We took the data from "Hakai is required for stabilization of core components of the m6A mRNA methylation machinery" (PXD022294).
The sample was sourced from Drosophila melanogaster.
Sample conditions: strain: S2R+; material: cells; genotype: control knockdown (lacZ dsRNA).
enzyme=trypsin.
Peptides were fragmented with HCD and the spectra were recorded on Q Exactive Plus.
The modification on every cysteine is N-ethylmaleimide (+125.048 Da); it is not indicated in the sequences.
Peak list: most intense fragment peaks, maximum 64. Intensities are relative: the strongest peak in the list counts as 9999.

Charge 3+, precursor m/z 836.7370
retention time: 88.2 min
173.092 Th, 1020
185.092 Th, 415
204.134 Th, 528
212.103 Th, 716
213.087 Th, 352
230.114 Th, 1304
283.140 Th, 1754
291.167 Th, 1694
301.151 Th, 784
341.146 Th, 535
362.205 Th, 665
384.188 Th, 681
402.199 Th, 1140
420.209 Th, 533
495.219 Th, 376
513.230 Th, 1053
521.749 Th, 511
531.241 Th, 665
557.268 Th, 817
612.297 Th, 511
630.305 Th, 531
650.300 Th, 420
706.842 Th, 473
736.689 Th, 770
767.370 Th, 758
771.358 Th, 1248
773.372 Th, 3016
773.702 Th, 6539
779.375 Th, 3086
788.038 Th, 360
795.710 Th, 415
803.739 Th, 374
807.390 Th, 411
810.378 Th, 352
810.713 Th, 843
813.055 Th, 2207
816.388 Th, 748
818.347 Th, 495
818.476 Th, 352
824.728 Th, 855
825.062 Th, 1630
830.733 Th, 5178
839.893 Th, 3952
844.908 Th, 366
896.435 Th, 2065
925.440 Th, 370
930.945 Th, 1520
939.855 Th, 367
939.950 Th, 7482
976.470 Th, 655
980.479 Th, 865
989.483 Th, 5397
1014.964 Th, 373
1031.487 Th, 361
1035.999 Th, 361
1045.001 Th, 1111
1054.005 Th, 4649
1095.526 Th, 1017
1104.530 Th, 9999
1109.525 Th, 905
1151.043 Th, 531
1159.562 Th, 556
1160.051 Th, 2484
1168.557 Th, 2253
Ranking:
  ATQTEVSLHELQEREAEHESGK (prob. 99%)
Modified residues: none
Molecular formula: C103H166N32O41
Cleavages seen: 16 of 21
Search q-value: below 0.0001
Order taken from the database: Q12-E13, R14-E17, G21-K22
Annotation:
173.092 Th, 1020 <b2>
185.092 Th, 415 <none>
204.134 Th, 528 <y2>
212.103 Th, 716 <TQ-H2O internal>
213.087 Th, 352 <none>
230.114 Th, 1304 <TQ internal>
283.140 Th, 1754 <b3-H2O>
291.167 Th, 1694 <y3>
301.151 Th, 784 <b3>
341.146 Th, 535 <none>
362.205 Th, 665 <none>
384.188 Th, 681 <b4-H2O>
402.199 Th, 1140 <b4>
420.209 Th, 533 <y4>
495.219 Th, 376 <none>
513.230 Th, 1053 <b5-H2O>
521.749 Th, 511 <y9++>
531.241 Th, 665 <b5>
557.268 Th, 817 <y5>
612.297 Th, 511 <b6-H2O>
630.305 Th, 531 <b6>
650.300 Th, 420 <y11++>
706.842 Th, 473 <y12++>
736.689 Th, 770 <y19+++>
767.370 Th, 758 <none>
771.358 Th, 1248 <y13++>
773.372 Th, 3016 <none>
773.702 Th, 6539 <none>
779.375 Th, 3086 <y20+++>
788.038 Th, 360 <none>
795.710 Th, 415 <none>
803.739 Th, 374 <none>
807.390 Th, 411 <none>
810.378 Th, 352 <none>
810.713 Th, 843 <none>
813.055 Th, 2207 <y21+++>
816.388 Th, 748 <none>
818.347 Th, 495 <none>
818.476 Th, 352 <none>
824.728 Th, 855 <none>
825.062 Th, 1630 <none>
830.733 Th, 5178 <prec-H2O+++>
839.893 Th, 3952 <y14++>
844.908 Th, 366 <none>
896.435 Th, 2065 <y15++>
925.440 Th, 370 <none>
930.945 Th, 1520 <y16-H2O++>
939.855 Th, 367 <none>
939.950 Th, 7482 <y16++>
976.470 Th, 655 <b17++>
980.479 Th, 865 <y17-H2O++>
989.483 Th, 5397 <y17++>
1014.964 Th, 373 <none>
1031.487 Th, 361 <none>
1035.999 Th, 361 <b18-H2O++>
1045.001 Th, 1111 <b18++>
1054.005 Th, 4649 <y18++>
1095.526 Th, 1017 <y19-H2O++>
1104.530 Th, 9999 <y19++>
1109.525 Th, 905 <b19++>
1151.043 Th, 531 <none>
1159.562 Th, 556 <y20-H2O++>
1160.051 Th, 2484 <y20-NH3++>
1168.557 Th, 2253 <y20++>